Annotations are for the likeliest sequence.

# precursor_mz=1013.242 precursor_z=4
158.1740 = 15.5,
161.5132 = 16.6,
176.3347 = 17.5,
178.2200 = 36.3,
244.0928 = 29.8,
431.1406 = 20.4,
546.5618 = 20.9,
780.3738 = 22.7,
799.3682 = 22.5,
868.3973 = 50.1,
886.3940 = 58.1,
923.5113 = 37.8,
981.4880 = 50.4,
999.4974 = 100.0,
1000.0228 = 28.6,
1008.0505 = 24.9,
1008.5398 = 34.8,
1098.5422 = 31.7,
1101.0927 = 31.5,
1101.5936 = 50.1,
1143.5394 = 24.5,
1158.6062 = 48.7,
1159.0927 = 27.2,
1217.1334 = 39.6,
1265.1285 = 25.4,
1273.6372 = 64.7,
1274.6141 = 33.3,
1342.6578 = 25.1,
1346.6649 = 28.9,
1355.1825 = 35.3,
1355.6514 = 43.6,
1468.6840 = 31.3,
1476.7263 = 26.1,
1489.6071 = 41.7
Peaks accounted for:
780.3738 → y6
1008.0505 → y17²⁺
1101.0927 → y19²⁺ +GE
1158.6062 → y20²⁺ +N[+0.9840]
1273.6372 → y22²⁺ +DD
1355.1825 → y23²⁺ +Y
1476.7263 → y25²⁺ +NE
799.3682 → b7
886.3940 → b8 +S
999.4974 → b9 +L
1098.5422 → b10 +V
1265.1285 → y22-NH3²⁺
1346.6649 → y23-NH3²⁺
868.3973 → b8-H2O
981.4880 → b9-H2O
244.0928 → NE internal
1101.5936 → y19²⁺ isotope
Sequence: FAHTNVESLVNEYDDN[+0.9840]GEGIILFRPSHLTNKFEDK
Certainty: long shot
Lower-ranked matches: FAHTNVESLVNEYDDNGEGIILFRPSHLTN[+0.9840]KFEDK, long shot
Positional isomers that this scan does not fully resolve.
Observed mass: 4048.939 Da

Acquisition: Organism: Homo sapiens. Recorded for this sample: material: retinal pigment epithelium, organelle-enriched fraction; clinical group: no AMD (Minnesota Grading System stage 1). For digestion, trypsin was used. For these measurements the instrument was Orbitrap Fusion Lumos.